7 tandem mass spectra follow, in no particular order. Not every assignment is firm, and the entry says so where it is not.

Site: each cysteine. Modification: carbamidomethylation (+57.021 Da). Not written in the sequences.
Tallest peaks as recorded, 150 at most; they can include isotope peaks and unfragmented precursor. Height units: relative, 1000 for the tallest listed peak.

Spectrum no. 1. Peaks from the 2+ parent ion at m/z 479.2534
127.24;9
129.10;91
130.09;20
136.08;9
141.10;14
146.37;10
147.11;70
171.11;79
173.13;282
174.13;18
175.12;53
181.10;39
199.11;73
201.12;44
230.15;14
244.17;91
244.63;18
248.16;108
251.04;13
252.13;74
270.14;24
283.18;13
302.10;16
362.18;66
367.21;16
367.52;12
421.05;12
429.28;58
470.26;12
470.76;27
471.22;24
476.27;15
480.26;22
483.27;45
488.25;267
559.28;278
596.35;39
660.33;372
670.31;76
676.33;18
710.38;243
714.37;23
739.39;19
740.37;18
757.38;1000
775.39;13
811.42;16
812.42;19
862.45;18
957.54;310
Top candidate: SLPTAPSER
Estimated confidence: 90%
Fragment matches:
171.11  int(PT-CO)
173.13  a2
174.13  a2 13C
175.12  y1
181.10  int(PT-H2O)
199.11  int(PT)
201.12  b2
244.63  y4++
252.13  int(PTA-H2O)
270.14  int(PTA)
471.22  y4-NH3
488.25  y4
559.28  y5
660.33  y6
757.38  y7

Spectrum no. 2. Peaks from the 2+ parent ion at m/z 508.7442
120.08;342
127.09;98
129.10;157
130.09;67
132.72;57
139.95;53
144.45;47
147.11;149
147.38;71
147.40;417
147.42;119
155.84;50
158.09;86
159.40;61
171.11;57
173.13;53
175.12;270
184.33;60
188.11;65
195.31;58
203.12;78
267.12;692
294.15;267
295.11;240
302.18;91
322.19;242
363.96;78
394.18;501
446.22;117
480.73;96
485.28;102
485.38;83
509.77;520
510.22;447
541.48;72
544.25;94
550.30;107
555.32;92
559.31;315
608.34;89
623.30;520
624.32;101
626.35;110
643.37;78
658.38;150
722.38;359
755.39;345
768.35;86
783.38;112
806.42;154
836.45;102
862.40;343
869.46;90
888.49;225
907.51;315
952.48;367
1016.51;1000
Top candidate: M(ox)FVLSEM(ox)K
Estimated confidence: 70%
Not ruled out: anything else, probability 30%
Fragment matches:
120.08  F immonium
129.10  y1-H2O
130.09  y1-NH3
147.11  y1
267.12  a2
294.15  y2
295.11  b2
394.18  b3
446.22  y4-CH4SO
559.31  y5-CH4SO
623.30  y5
658.38  y6-CH4SO
722.38  y6

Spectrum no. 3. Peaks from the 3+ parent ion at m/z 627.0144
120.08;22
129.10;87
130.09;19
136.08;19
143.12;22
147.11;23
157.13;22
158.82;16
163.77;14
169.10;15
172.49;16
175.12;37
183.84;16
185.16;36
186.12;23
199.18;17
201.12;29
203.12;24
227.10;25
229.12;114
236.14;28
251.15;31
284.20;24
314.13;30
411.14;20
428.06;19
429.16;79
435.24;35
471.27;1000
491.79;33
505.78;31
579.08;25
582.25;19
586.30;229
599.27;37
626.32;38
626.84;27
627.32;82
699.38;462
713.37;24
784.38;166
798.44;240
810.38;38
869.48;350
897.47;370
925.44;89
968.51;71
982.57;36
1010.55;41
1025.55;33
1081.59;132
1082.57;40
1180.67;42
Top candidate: none found

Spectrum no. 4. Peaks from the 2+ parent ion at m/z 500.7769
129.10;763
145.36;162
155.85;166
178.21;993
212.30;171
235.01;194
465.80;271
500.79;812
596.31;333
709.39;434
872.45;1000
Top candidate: KYIAQSYK
Estimated confidence: 90%
Fragment matches:
129.10  y1-H2O
596.31  y5
709.39  y6
872.45  y7

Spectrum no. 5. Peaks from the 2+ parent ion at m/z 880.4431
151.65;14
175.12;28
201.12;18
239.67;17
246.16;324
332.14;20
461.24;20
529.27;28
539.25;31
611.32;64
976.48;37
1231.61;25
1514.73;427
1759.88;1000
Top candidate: (pyro)-QLAQDFFLREPADAR
Estimated confidence: 90%
Fragment matches:
175.12  y1
246.16  y2
529.27  y5
539.25  b5
611.32  y10++
1231.61  b10
1514.73  b13
1759.88  p

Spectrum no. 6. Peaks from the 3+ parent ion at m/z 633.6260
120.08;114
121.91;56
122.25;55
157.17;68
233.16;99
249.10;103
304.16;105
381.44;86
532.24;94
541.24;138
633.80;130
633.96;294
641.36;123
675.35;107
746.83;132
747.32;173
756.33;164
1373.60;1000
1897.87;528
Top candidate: FLQHPDNENENKEER
Estimated confidence: 60%
Not ruled out: anything else, probability 40%
Fragment matches:
120.08  F immonium
233.16  a2
304.16  y2
675.35  y5
746.83  y12-H2O++
747.32  y12-NH3++
1373.60  y11

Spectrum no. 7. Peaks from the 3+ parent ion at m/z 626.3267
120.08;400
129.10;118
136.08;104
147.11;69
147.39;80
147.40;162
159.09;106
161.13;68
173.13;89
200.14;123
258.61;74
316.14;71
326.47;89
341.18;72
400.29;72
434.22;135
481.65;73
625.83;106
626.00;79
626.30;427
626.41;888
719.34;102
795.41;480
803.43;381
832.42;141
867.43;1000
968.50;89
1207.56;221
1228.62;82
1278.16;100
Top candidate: unidentified

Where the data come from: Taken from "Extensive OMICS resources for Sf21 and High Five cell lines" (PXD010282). The study's record names Spodoptera frugiperda and Trichoplusia ni. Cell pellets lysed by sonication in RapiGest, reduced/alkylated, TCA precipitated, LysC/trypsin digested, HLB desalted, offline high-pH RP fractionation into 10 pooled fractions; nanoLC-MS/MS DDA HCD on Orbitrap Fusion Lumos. Protein cleavage by trypsin. The peak lists were processed by MaxQuant, which moves fragments of known charge to their 1+ m/z.